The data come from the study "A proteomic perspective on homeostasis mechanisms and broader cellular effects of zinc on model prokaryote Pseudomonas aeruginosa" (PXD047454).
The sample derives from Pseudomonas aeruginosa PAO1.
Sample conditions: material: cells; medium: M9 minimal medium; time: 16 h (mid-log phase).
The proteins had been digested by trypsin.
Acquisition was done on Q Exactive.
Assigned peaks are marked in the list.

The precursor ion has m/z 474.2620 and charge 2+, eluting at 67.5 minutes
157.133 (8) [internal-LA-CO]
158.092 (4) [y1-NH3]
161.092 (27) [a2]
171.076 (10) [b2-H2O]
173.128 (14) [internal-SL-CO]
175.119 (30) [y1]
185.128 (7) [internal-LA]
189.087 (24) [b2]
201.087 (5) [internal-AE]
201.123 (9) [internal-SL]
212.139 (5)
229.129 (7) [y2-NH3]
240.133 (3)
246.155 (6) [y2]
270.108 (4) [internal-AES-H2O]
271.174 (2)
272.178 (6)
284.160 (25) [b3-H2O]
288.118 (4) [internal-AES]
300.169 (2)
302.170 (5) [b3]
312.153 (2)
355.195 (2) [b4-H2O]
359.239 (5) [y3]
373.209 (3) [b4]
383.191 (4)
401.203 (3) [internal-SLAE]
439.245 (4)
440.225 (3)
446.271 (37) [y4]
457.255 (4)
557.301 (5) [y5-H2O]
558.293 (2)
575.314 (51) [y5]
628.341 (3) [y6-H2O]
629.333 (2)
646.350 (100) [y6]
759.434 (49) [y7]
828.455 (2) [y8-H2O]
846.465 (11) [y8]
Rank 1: TSLAESIAR (0.99)
Modified residues: none
Elemental formula: C39H70N12O15
Error: +1.1 ppm
Bond coverage: 8 of 8
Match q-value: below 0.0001
Order taken from the database: none